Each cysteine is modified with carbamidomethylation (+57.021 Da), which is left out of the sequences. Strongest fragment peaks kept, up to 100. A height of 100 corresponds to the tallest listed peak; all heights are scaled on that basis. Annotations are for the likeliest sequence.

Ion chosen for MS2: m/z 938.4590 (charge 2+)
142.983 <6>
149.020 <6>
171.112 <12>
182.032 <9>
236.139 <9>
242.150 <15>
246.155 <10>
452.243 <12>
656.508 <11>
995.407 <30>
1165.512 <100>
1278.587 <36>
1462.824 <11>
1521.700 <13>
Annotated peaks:
- 246.16: y2 +AR
- 995.41: y8
- 1165.51: y10 +GL
- 1278.59: y11 +L
- 1521.70: y13 +NE
- 171.11: b2 +VA
- 242.15: b3 +A
- 452.24: b5-NH3
Best hit: VAALNELGLGEW[+31.9898]SEEAR
Chance of being right: 35%
Also possible: something else (prob. 65%)

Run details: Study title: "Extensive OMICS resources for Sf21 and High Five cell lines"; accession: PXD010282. Species in the dataset: Spodoptera frugiperda and Trichoplusia ni. Experimental condition: strain: High Five; material: cells; extract: tryptic peptides, high pH reversed-phase prefractionated; method: MaxQuant Andromeda peak list, HCD FTMS. Proteins were cut into peptides with trypsin. The software merged each recognised isotope cluster into one peak at charge 1.